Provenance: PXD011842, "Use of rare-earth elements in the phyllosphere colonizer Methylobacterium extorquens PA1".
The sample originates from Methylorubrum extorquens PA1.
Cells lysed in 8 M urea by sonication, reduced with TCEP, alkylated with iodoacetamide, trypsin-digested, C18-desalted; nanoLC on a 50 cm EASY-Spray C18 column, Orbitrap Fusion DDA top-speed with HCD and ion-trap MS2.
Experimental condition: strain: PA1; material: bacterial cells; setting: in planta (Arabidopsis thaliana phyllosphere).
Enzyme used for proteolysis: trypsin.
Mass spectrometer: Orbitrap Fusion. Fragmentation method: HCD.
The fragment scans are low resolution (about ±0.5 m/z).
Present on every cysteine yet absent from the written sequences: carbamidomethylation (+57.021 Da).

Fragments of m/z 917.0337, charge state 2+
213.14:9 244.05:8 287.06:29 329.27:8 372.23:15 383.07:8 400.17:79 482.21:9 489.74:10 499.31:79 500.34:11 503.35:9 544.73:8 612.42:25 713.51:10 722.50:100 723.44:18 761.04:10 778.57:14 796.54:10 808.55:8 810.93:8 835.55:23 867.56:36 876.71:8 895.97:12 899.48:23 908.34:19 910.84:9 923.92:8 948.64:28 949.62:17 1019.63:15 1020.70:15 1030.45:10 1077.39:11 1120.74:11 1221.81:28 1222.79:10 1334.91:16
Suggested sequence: (carb)-QDIVITTALIPGRPAPK, 0.90
Elemental formula: C82H141N23O24; Calculated mass: 1832.0520 Da; Backbone bonds with an ion: 9 of 16; Measured neutral mass: 1832.053 Da
Fragment matches:
213.14 9 ?
244.05 8 ?
287.06 29 b2
329.27 8 ?
372.23 15 a3
383.07 8 b3-NH3
400.17 79 b3
482.21 9 b4-NH3
489.74 10 ?
499.31 79 b4
500.34 11 b4 isotope
503.35 9 ?
544.73 8 ?
612.42 25 b5
713.51 10 b6
722.50 100 y7
723.44 18 y7 isotope
761.04 10 ?
778.57 14 ?
796.54 10 b7-H2O
808.55 8 ?
810.93 8 ?
835.55 23 y8
867.56 36 b8-H2O
876.71 8 ?
895.97 12 ?
899.48 23 ?
908.34 19 parent-H2O++
910.84 9 ?
923.92 8 ?
948.64 28 y9
949.62 17 y9 isotope
1019.63 15 y10
1020.70 15 ?
1030.45 10 ?
1077.39 11 ?
1120.74 11 y11
1221.81 28 y12
1222.79 10 y12 isotope
1334.91 16 y13